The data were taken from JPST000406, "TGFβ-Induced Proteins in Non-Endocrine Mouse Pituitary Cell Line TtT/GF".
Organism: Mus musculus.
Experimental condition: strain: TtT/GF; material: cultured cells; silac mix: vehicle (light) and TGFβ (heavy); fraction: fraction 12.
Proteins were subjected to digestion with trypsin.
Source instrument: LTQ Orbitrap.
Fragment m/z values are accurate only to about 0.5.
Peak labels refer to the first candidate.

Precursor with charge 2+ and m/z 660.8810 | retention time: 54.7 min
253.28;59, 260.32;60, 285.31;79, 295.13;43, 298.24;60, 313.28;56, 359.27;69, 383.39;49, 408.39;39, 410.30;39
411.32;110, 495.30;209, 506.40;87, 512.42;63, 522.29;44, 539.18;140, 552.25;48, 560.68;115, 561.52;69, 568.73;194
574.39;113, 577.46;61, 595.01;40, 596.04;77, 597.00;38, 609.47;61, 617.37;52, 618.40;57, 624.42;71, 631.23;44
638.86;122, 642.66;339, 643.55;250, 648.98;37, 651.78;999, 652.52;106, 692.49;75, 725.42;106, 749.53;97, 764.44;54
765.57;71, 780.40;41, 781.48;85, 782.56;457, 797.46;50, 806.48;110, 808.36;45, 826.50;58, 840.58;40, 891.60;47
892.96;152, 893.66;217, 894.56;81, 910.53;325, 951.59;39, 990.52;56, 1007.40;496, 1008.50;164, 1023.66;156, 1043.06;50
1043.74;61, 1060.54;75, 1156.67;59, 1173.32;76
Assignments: 295.13 [y2 +NR[Label:13C(6)]], 408.39 [y3 +L], 495.30 [y4 +S], 624.42 [y5 +E], 725.42 [y6 +T], 782.56 [y7 +G], 910.53 [y8 +Q], 1023.66 [y9 +L], 512.42 [y9²⁺], 568.73 [y10²⁺ +L], 298.24 [b3 +ALL], 411.32 [b4 +L], 826.50 [b8], 764.44 [y7-H2O], 522.29 [b5-NH3], 383.39 [a4], 651.78 [prec-H2O²⁺]
Candidates, best first:
1. ALLLQGTESLNR[Label:13C(6)]: confident
Theoretical neutral mass: 1319.7504 Da | Mass error: -2.3 ppm | Intensity explained: 41% | Cleavages seen: 9 of 11 | Source protein: Vesicle transport through interaction with t-SNAREs homolog 1B (Vti1b, O88384) | Residues the ladder does not order: A1-L2, N11-R12